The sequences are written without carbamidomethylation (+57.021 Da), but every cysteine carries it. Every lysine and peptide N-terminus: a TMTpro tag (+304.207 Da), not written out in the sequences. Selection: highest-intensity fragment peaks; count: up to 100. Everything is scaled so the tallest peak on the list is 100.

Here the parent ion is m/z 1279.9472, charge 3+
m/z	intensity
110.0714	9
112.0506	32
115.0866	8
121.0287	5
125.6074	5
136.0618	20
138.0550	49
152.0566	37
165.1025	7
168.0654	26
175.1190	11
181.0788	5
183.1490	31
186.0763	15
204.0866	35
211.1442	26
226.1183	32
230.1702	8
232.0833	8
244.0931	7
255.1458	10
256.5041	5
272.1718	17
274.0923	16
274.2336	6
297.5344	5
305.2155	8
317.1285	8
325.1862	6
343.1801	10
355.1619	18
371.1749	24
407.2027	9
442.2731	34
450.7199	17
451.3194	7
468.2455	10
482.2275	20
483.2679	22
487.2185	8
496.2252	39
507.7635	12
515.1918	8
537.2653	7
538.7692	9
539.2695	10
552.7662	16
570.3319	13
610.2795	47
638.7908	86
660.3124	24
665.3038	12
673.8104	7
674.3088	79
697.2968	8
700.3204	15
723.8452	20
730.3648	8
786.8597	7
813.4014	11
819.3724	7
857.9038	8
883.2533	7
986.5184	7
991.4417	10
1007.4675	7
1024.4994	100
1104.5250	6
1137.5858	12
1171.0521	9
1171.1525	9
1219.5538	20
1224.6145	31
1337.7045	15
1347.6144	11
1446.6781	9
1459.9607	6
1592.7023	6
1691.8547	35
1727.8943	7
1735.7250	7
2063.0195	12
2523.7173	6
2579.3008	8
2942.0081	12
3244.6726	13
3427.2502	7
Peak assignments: y1 +R (175.1190), y2 +P (272.1718), y4 +PN (483.2679), y6 +GC (700.3204), y7 +L (813.4014), y7^2 (407.2027), y9 +PN (1024.4994), y10 +L (1137.5858), y11 +S (1224.6145), y12 +L (1337.7045), y15 +PQE (1691.8547), b1 +H (442.2731), b2 +Q (570.3319), b3 +C (730.3648), b5 +TC (991.4417), b5^2 (496.2252), b6 +I (1104.5250), b6^2 (552.7662), b7 +D (1219.5538), b7^2 (610.2795), b8^2 +G (638.7908), b9 +A (1347.6144), b9^2 (674.3088), b10 +V (1446.6781), b10^2 (723.8452), y2-NH3 (255.1458), y9-NH3 (1007.4675), b5-H2O^2 (487.2185), b9-H2O^2 (665.3038), internal IP-CO (183.1490), internal IP (211.1442), internal PQ (226.1183), internal DGA (244.0931), internal VGC (317.1285), internal LPN (325.1862), internal PQE (355.1619), internal CIP (371.1749), internal PQEL (468.2455), internal CPQE (515.1918), imm. H (110.0714), intact tag (305.2155)
Potential peptides:
1) HQCTCIDGAVGCIPLCPQELSLPNLGCPNPR | almost certain, 99%
Modifications: only the fixed ones
Formula: C154[13C]7H262N46[15N]2O50S5
Precursor error: -0.4 ppm
Intensity explained: 62%
Bonds covered: 19 of 30
Protein match: CCN family member 1 (CCN1, O00622)
Location: 119-149
Organism: Homo sapiens
Neutral mass: 3836.820 Da
Order taken from the database: T4-C5, G11-C16, P17-E19, P23-N24, G26-C27, P28-N29

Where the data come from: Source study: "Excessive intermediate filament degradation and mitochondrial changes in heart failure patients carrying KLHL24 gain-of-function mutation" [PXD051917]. Sample from Homo sapiens. Proteolytic enzyme: trypsin. Which instrument and fragmentation? Orbitrap Exploris 480 and HCD.